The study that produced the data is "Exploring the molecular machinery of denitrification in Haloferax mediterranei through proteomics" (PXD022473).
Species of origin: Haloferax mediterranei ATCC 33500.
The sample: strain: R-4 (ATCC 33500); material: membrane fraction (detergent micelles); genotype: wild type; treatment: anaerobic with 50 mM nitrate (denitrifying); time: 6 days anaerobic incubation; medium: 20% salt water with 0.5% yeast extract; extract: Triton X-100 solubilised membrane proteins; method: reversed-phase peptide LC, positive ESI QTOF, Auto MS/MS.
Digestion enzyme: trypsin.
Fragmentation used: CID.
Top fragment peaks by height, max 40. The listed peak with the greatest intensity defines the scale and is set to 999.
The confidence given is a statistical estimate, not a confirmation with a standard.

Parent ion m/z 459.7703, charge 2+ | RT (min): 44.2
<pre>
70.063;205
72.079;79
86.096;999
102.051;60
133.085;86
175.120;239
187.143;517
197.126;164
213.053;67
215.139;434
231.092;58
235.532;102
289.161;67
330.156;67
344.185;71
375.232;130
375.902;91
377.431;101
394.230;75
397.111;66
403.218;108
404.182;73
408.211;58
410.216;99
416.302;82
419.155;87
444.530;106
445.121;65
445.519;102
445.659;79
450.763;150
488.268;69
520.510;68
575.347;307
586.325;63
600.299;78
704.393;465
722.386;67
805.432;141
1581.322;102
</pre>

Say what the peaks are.
y1 +R 175.120, y3 +SL 375.232, y5 +SL 575.347, y6 +E 704.393, y7 +T 805.432, y7 2+ 403.218, b2 +LT 215.139, b3 +E 344.185, b2-H2O 197.126, a2 187.143, p-H2O 2+ 450.763, imm(L/I) 86.096

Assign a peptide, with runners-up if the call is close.
1. LTESLSLR: 98%

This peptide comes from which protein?
Ribulose bisphosphate carboxylase (rbcL, I3R375), residues 208 to 215.

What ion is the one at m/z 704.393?
Ion: y6. m/z: 704.393. Corresponds to the last 6 residues (ESLSLR), charge 1+.

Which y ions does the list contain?
y1, y3, y5, y6 and y7.

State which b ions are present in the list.
b2 and b3.